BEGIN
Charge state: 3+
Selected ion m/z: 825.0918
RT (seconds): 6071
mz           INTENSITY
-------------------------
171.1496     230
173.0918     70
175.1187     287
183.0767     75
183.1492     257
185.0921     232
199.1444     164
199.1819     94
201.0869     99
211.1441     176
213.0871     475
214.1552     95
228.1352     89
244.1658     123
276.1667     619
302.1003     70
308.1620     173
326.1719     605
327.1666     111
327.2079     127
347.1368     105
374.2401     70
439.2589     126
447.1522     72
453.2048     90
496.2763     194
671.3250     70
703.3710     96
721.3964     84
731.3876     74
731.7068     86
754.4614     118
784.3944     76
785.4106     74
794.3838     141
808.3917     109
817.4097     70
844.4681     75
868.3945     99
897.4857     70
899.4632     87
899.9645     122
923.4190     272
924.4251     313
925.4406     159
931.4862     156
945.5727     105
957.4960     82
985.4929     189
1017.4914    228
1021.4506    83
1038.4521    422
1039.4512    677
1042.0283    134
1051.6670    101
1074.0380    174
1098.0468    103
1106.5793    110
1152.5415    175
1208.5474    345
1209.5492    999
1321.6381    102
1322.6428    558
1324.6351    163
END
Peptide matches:
#1 VVQLGDEVEVM(+15.99)VLDIDEDKRR, 90%
Calculated mass: 2472.2530 Da
Mass error: +0.2 ppm
Backbone bonds with an ion: 7 of 20
Source protein: 30S ribosomal protein S1 (rpsA, Q1LQG8)
Taxon: Cupriavidus metallidurans
Order taken from the database: G5-V8, E9-D14, I15-D16, E17-R20
Ions assigned:
y1 175.12
a2 171.15
y17²⁺ 1017.49
y17-CH4SO²⁺ 985.49
y18²⁺ 1074.04
b2 199.14
y7 931.49
y18-CH4SO²⁺ 1042.03
b3 327.21
y5 703.37
y13-CH4SO²⁺ 785.41
y13²⁺ 817.41

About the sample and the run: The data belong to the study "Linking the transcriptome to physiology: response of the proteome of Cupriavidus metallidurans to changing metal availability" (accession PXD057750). This sample is of Cupriavidus metallidurans CH34 origin. Sample details: medium: Tris-buffered mineral salt medium with sodium gluconate. Digestion protease: trypsin. Fragmentation by HCD; spectra measured on Orbitrap Exploris 480.